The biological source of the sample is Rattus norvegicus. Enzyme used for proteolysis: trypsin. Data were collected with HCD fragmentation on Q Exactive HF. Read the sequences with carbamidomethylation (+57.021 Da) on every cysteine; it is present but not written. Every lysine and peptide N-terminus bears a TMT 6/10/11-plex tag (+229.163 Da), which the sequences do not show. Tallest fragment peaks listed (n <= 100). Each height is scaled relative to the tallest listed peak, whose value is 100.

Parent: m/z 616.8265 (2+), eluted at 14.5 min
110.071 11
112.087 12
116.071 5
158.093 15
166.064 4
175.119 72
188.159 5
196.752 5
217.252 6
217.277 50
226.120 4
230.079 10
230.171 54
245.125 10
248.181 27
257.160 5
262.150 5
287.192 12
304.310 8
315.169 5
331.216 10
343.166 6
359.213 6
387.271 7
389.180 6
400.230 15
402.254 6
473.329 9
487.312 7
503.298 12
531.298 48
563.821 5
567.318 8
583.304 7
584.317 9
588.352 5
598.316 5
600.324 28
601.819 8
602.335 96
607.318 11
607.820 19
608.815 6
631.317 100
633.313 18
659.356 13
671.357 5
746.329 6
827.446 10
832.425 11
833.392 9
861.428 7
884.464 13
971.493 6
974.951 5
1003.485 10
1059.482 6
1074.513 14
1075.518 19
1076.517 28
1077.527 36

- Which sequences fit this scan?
  GLSDGPAGSSR, 99%

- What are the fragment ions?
  y1 +R (175.119), y2 +S (262.150), y7 (631.317), b1 +G (287.192), b3 +LS (487.312), b4 +D (602.335), b5 +G (659.356), b7 +PA (827.446), b8 +G (884.464), b9 +S (971.493), y1-NH3 (158.093), y2-NH3 (245.125), y4-NH3 (389.180), b4-H2O (584.317), prec-H2O++ (607.820), internal GPA (226.120), imm(R-NH3) (112.087), cleaved tag (230.171)

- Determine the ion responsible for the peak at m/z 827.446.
  The peak at m/z 827.446 is assigned to b7, which represents the first 7 residues (GLSDGPA), charge 1+.